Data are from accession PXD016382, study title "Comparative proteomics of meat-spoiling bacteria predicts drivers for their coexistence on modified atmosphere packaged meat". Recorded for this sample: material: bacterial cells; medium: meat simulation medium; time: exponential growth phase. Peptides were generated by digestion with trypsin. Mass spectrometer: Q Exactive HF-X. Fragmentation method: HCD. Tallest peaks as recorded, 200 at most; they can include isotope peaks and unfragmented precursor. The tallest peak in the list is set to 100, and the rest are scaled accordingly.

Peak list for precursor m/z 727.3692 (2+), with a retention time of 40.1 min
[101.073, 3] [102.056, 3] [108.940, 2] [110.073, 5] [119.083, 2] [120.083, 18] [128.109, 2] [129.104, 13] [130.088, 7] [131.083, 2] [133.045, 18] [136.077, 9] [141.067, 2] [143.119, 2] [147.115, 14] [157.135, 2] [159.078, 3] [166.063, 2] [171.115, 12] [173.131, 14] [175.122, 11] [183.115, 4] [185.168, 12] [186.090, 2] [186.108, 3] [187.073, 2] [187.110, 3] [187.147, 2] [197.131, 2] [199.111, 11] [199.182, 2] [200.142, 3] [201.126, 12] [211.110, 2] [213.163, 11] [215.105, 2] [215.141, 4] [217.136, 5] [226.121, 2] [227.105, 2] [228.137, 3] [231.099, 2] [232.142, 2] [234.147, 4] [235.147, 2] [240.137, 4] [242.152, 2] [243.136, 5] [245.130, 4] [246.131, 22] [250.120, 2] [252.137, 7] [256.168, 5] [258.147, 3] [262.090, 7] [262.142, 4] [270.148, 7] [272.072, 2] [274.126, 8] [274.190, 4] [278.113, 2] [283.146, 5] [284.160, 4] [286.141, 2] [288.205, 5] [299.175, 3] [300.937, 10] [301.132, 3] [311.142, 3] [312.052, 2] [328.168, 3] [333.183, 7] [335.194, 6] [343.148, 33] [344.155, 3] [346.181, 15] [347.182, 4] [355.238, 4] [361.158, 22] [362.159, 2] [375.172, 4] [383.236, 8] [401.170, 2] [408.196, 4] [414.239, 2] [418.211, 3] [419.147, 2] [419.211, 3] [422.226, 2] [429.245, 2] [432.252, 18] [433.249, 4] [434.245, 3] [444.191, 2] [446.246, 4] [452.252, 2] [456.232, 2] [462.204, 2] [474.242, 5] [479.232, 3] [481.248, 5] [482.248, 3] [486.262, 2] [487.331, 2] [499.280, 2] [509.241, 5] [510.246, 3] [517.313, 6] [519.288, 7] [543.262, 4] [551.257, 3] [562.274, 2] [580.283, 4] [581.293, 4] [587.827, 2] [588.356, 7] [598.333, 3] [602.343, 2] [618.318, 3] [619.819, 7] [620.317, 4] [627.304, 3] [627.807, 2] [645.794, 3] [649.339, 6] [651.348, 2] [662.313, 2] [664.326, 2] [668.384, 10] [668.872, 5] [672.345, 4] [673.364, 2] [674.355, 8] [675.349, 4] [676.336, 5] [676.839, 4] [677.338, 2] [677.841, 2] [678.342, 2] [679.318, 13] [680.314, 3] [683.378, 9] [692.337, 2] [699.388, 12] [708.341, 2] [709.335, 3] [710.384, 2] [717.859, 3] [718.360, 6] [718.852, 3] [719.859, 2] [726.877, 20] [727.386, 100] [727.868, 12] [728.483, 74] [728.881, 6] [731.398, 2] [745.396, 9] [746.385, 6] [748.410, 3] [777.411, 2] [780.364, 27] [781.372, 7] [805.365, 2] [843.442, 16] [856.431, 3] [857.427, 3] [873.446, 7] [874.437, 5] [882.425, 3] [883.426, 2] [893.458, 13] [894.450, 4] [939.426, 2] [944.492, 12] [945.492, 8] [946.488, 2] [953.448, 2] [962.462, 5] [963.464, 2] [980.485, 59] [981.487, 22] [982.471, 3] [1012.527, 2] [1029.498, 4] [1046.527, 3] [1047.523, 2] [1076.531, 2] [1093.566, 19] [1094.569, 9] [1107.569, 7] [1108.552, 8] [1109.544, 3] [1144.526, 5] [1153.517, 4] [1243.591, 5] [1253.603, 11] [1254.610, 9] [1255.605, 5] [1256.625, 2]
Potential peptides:
#1 VTC(cam)ISLTC(cam)SPTSK (confidence 0.99)
Mods: carbamidomethylation on C3 and carbamidomethylation on C8
Chemical formula: C59H104N16O22S2
Monoisotopic mass: 1452.6953 Da
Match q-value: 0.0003
Observed mass: 1452.724 Da
Order not shown by the fragments: V1-T2
Identified fragments: y1-H2O+ at 129.104 | y1-NH3+ at 130.088 | imm C(cam) at 133.045 | y1+ at 147.115 | a2+ at 173.131 | b2-H2O+ at 183.115 | b2+ at 201.126 | y2+ at 234.147 | internal SPT at 286.141 | y3+ at 335.194 | b3-H2O+ at 343.148 | b3-H2O+ M+1 at 344.155 | b3+ at 361.158 | b3+ M+1 at 362.159 | internal TC(cam)I at 375.172 | y4-H2O+ at 414.239 | y4+ at 432.252 | a4+ at 446.246 | b4-H2O+ at 456.232 | internal TC(cam)IS at 462.204 | b4+ at 474.242 | y5+ at 519.288 | b5-H2O+ at 543.262 | y11++ at 627.304 | y11++ M+1 at 627.807 | b6+ at 674.355 | y6+ at 679.318 | prec-H2O++ at 718.360 | prec-NH3++ at 718.852 | y7+ at 780.364 | y7+ M+1 at 781.372 | y8+ at 893.458 | y9-H2O+ at 962.462 | y9-H2O+ M+1 at 963.464 | y9+ at 980.485 | y9+ M+1 at 981.487 | y10-NH3+ at 1076.531 | y10+ at 1093.566 | y10+ M+1 at 1094.569 | y11+ at 1253.603 | y11+ M+1 at 1254.610 | y11+ M+2 at 1255.605